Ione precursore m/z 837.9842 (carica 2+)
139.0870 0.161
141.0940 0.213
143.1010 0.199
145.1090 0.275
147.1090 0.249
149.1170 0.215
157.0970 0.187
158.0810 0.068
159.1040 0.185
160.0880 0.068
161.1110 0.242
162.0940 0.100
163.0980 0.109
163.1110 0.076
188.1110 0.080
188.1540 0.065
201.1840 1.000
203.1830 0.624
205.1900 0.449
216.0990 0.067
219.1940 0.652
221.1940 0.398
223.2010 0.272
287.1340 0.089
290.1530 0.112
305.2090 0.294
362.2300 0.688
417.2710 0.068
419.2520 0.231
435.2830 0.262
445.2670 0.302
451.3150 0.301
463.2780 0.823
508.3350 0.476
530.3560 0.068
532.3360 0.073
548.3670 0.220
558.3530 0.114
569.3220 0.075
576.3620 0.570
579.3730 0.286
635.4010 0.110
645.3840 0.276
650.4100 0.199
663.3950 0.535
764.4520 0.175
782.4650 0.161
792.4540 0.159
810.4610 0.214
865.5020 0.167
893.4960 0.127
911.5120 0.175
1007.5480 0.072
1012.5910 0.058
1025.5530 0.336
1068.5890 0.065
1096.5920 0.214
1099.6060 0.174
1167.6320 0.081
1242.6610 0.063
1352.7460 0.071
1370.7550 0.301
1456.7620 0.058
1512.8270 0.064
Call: [+304.2054]-RM[+15.9949]RTFDPK[+304.2054]
Confidence in the match: confident
PTMs: an iTRAQ 8-plex tag on the N-terminus, oxidation on M2 and an iTRAQ 8-plex tag on K8
Elemental formula: C59[13C]14H123N21[15N]2O19S
Theoretical neutral mass: 1673.9497 Da
Precursor error: +2.5 ppm
Bond coverage: 5 of 7
Source protein: Uncharacterized protein (PTTT1_LOCUS48322, A0A8J9T5Q6)
Protein positions: 36-43
Residues whose order the peaks leave open: R1-R3
Assignments: 305.2090 whole tag, 451.3150 y(1), 530.3560 y(2)-H2O, 548.3670 y(2), 645.3840 y(3)-H2O, 663.3950 y(3), 764.4520 b(3), 792.4540 y(4)-H2O, 810.4610 y(4), 865.5020 b(4), 893.4960 y(5)-H2O, 911.5120 y(5)

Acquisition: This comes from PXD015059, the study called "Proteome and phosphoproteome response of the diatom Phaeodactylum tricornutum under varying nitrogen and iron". The material is from Phaeodactylum tricornutum. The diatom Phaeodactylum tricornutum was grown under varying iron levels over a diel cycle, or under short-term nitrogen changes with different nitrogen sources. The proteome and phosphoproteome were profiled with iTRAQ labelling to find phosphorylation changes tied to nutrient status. Protease for the digest: trypsin. The experiment used LTQ Orbitrap Velos as its mass spectrometer.